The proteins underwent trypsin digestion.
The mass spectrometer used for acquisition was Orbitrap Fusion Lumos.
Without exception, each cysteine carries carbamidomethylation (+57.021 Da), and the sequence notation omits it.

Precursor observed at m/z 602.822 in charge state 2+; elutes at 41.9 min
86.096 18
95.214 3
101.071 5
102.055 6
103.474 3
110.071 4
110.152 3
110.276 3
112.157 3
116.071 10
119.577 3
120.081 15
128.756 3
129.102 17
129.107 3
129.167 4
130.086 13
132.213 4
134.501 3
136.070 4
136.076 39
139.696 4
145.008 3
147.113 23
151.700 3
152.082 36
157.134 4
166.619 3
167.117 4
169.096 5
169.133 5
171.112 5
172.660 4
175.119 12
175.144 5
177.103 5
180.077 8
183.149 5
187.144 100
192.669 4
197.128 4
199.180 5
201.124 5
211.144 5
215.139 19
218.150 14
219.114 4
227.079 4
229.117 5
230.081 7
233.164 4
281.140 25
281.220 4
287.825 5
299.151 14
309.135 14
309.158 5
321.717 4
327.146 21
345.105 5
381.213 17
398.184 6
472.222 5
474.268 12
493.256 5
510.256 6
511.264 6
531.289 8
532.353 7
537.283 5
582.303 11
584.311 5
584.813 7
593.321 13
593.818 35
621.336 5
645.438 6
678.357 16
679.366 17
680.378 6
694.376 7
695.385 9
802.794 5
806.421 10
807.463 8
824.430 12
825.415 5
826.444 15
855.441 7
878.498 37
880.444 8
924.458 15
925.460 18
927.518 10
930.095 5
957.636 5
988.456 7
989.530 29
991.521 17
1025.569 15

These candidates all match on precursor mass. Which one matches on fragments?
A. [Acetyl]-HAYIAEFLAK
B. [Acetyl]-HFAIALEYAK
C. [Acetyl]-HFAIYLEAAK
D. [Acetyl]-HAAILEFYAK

[Acetyl]-HFAIALEYAK (B). Looking at matched b and y ions, we get 4 for A, 15 for B, 10 for C and 6 for D.

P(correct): 85%
Ion assignments: 147.11 y1; 218.15 y2; 381.21 y3; 510.26 y4; 694.38 y6; 807.46 y7; 878.50 y8; 1025.57 y9; 180.08 b1; 327.15 b2; 398.18 b3; 511.26 b4; 582.30 b5; 695.39 b6; 824.43 b7; 129.10 y1-H2O; 130.09 y1-NH3; 201.12 y2-NH3; 309.14 b2-H2O; 493.26 b4-H2O; 806.42 b7-H2O; 152.08 a1; 299.15 a2; 593.82 p-H2O 2+; 86.10 imm L/I; 102.06 imm E; 110.07 imm H; 120.08 imm F; 136.08 imm Y